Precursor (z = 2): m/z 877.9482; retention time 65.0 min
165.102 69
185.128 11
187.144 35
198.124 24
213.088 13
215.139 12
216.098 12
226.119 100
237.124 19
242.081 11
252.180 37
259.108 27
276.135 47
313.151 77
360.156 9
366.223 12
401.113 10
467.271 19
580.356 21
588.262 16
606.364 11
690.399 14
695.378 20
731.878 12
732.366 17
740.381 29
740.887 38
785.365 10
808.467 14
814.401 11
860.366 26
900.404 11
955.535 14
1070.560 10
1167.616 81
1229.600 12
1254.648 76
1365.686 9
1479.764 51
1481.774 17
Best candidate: FQPQSPDFLDITNPK[Label:13C(6)15N(2)]
Assignment confidence: 0.99
Alternatives: none close
Modifications: a heavy SILAC label on K15
Formula: C74[13C]6H119N17[15N]2O25
Theoretical neutral mass: 1753.8766 Da
Share of listed intensity explained: 74%
Backbone bonds with an ion: 11 of 14
Protein's organism: Homo sapiens
Residues whose order the peaks leave open: F1-Q2, P3-Q4, P14-K15
Fragment assignments: 226.119 internal-QP, 1167.616 y(10), 313.151 internal-PQS, 1254.648 y(11), 1479.764 y(13), 276.135 b(2), 740.887 y(13)^2 13C, 252.180 y(2), 187.144 internal-IT-28, 740.381 y(13)^2, 259.108 b(2)-17, 198.124 internal-QP-28, 580.356 y(5), 695.378 y(6), 467.271 y(4), 808.467 y(7), 955.535 y(8), 213.088 internal-PD, 216.098 internal-QS, 215.139 internal-IT, 366.223 y(3), 1070.560 y(9), 360.156 internal-PDF, 1365.686 y(12)-17

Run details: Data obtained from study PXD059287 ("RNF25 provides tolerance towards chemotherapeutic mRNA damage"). Organism of origin: Homo sapiens. Conditions of this sample: strain: HAP1; material: cells; dose: 5 µM; time: 4 hours; extract: diGly (ubiquitin remnant) peptide enrichment. The peptides come from proteins digested with trypsin. How were the spectra acquired? On Q Exactive Plus, using HCD.